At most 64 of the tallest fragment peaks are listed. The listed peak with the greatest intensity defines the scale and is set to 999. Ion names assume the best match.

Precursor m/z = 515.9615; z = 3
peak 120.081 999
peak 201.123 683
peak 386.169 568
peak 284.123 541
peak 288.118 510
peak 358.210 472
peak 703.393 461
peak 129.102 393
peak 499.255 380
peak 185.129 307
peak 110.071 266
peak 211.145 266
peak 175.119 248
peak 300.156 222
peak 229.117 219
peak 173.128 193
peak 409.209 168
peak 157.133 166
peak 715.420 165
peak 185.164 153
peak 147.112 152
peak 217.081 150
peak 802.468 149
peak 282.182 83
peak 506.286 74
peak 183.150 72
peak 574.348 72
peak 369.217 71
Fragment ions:
mz,ion
147.112,y1 +K
574.348,y5
703.393,y6 +E
802.468,y7 +V
201.123,b2 +VT
129.102,y1-H2O
173.128,a2
Suggested sequence: VTTLVTEVESNLLK, good, 90%
Modified residues: none
Formula: C68H120N16O24
Calculated monoisotopic mass: 1544.8661 Da
Explained intensity: 26%
Backbone bonds with an ion: 5 of 13
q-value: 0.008
Protein: Protein phosphatase CheZ (cheZ, Q88EW3)
Residues: 186-199
Observed mass: 1544.863 Da
Residues the ladder does not order: V1-T2, T3-E7, S10-L13

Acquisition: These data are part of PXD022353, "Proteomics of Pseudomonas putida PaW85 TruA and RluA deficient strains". organism=Pseudomonas putida KT2440. Sample details: strain: PaW85 (KT2440 isogenic); material: whole cells; genotype: wild type; medium: M9 glucose + casamino acids; time: mid-log phase. The sample was digested using trypsin. Instrument: LTQ Orbitrap XL.